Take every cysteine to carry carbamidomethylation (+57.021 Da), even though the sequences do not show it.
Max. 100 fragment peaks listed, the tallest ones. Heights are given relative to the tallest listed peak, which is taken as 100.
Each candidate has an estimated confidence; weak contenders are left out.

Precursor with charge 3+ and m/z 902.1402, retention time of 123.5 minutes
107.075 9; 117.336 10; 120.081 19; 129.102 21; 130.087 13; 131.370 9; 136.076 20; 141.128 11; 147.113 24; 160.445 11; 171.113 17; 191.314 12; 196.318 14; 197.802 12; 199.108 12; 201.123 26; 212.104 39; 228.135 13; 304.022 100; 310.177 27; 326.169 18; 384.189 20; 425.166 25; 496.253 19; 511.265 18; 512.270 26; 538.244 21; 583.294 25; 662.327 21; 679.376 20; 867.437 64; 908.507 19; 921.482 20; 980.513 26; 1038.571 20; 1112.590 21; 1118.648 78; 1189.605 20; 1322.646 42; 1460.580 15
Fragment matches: 147.11 (y1), 310.18 (y2), 496.25 (y3), 583.29 (y4), 867.44 (y7), 980.51 (y8), 1322.65 (y11), 201.12 (b2), 1038.57 (b10), 129.10 (y1-H2O), 130.09 (y1-NH3), 679.38 (b7-H2O), 384.19 (internal-NPAT), 512.27 (internal-PATLE), 136.08 (imm Y)
Match: ISINPATLEVLGSSPNMIGNLSWYK (prob. 90%)
Monoisotopic mass: 2703.3942 Da
Matched intensity: 41%
Bond coverage: 9 of 24
Measured neutral mass: 2703.399 Da

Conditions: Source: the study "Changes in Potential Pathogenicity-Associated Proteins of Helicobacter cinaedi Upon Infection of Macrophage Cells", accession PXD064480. Material from Helicobacter cinaedi CCUG 18818 = ATCC BAA-847 was analysed. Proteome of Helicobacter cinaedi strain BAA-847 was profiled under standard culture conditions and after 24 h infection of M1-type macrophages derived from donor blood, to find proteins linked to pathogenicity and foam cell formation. Enzyme used for proteolysis: trypsin. Spectra from Q Exactive HF.